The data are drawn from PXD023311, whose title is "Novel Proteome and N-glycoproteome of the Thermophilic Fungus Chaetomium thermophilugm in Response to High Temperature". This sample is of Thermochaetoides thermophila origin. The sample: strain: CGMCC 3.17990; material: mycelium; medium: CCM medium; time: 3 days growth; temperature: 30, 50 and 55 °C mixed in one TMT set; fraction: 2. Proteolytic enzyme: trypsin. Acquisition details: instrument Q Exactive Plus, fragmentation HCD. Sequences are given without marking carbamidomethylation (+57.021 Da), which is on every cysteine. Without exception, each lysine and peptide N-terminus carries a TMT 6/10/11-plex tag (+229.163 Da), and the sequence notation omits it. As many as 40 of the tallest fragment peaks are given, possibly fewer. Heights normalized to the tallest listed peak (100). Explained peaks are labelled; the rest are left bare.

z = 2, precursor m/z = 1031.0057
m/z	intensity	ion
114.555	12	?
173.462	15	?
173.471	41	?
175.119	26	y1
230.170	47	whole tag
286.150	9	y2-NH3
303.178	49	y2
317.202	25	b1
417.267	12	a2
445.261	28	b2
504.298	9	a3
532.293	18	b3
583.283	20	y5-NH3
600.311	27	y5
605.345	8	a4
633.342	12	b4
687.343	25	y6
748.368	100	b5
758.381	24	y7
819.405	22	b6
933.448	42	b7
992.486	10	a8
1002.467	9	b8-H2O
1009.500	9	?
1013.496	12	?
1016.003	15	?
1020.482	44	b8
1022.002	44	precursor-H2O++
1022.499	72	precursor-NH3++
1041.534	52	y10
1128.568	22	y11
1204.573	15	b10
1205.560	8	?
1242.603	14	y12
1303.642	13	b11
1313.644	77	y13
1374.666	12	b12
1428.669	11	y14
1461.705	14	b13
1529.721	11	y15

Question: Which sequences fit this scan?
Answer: SQSTDANSPSVASPAEQR
Certainty: 0.99

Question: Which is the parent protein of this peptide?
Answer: Putative translation initiation factor (CTHT_0066060, G0SGE7, Chaetomium thermophilum), residues 16 to 33.

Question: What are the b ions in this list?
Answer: b1, b2, b3, b4, b5, b6, b7, b8, b10, b11, b12 and b13.

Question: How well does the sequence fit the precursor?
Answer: The theoretical m/z is 1031.0059, which gives an error of -0.2 ppm.